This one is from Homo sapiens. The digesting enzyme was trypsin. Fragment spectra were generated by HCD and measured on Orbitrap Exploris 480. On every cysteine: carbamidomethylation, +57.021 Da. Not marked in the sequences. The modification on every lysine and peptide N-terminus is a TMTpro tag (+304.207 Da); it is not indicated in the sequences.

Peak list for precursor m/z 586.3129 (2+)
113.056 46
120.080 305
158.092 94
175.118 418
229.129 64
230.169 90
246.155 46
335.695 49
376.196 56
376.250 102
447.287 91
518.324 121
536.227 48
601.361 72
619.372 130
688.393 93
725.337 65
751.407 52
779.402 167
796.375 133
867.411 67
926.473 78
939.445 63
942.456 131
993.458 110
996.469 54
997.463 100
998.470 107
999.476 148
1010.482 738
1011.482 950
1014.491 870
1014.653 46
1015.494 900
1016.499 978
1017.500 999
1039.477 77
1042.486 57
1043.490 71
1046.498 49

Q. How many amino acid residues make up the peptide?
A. A total of 8 residues.

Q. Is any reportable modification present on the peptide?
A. No, nothing to report.

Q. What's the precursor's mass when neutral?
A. 1170.611 Da, from (m/z − 1.00728) × 2.

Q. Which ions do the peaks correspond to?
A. y1 175.118, y2 246.155, y6 725.337, y7 796.375, b1 376.250, b2 447.287, b3 518.324, b4 619.372, b5 779.402, b6 926.473, y1-NH3 158.092, y2-NH3 229.129, y3-NH3 376.196, y4-NH3 536.227, b4-H2O 601.361, a5 751.407, immonium F 120.080

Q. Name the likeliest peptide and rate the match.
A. AAATCFAR
Conf.: confident, 99%
Other possibilities: nothing close